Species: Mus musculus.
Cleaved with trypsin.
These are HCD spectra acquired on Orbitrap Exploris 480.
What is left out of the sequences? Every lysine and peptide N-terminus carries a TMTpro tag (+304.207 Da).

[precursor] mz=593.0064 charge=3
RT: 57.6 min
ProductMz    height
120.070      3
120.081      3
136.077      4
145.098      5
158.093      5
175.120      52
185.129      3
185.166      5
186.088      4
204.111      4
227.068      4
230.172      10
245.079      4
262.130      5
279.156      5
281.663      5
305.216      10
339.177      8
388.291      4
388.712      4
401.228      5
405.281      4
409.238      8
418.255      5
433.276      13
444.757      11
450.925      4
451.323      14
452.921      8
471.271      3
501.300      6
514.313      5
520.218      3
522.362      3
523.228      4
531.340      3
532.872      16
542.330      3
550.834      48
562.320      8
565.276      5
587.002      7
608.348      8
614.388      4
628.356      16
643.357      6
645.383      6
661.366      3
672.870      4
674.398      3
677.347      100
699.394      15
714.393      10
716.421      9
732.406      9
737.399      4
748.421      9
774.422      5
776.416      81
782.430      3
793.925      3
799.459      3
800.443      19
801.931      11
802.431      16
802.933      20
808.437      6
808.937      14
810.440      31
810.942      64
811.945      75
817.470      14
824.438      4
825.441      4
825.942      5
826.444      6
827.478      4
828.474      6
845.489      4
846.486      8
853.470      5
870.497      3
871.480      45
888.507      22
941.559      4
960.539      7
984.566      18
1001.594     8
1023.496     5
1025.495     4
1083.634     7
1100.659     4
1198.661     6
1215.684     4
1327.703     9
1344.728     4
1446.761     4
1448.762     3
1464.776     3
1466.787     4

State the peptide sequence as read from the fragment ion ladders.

For precursor m/z 593.0064 and charge 3+: neutral mass 1775.997 Da.

Starting from water plus a proton (19.018), the y series reads from the C-terminus:
y1 175.120: +156.102 = R
y3 418.255: +243.135 = a gap consistent with R + S
y4 531.340: +113.085 = L/I
y5 645.383: +114.043 = N
y6 716.421: +71.038 = A
y7 817.470: +101.049 = T
y8 888.507: +71.037 = A
y9 1001.594: +113.087 = L/I
y10 1100.659: +99.065 = V
y11 1215.684: +115.025 = D
y12 1344.728: +129.044 = E
From the final y ion to the whole peptide (MH+): 432.28 = Q with the terminal +304.21

b ions read from the N-terminal end; the starting point is a proton (1.007):
b1 433.276: +432.269 = Q with the terminal +304.21
b2 562.320: +129.044 = E
b3 677.347: +115.027 = D
b4 776.416: +99.069 = V
b6 960.539: +184.123 = a gap consistent with A + L/I

These singly charged ions give only part of the sequence: QEDVLATANL<243.135>R. L stands for leucine or isoleucine, which have the same mass.

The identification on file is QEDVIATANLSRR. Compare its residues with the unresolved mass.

SR weighs 243.133, for the gap of 243.135.
Its calculated mass is 1775.981 Da, and the precursor gives 1775.997.

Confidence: 99%
Matched peaks:
- b3, 677.347
- b4, 776.416
- y1, 175.120
- y10^2, 550.834
- y8, 888.507
- y7-NH3, 800.443
- y9-NH3, 984.566
- y5-NH3, 628.356
- y6-NH3, 699.394
- y7, 817.470
- b1, 433.276
- y8^2, 444.757
- intact tag, 305.216
- y12-NH3, 1327.703
- y6, 716.421
- a4, 748.421
- b2, 562.320
- y9, 1001.594
- y7^2, 409.238
- y11^2, 608.348
- precursor-H2O^3, 587.002
- b6, 960.539
- y10-NH3, 1083.634
- y11-NH3, 1198.661
- y5, 645.383
- y9^2, 501.300
- y3, 418.255
- y4-NH3, 514.313
- y1-NH3, 158.093
- y3-NH3, 401.228
- y12^2, 672.870
- y10, 1100.659
- ED-H2O internal, 227.068
- AN internal, 186.088
- y12, 1344.728
- a1, 405.281
- y11, 1215.684
- ED internal, 245.079
- y8-H2O, 870.497
- IA internal, 185.129
- NLSR internal, 471.271
- y4, 531.340
- y7-H2O, 799.459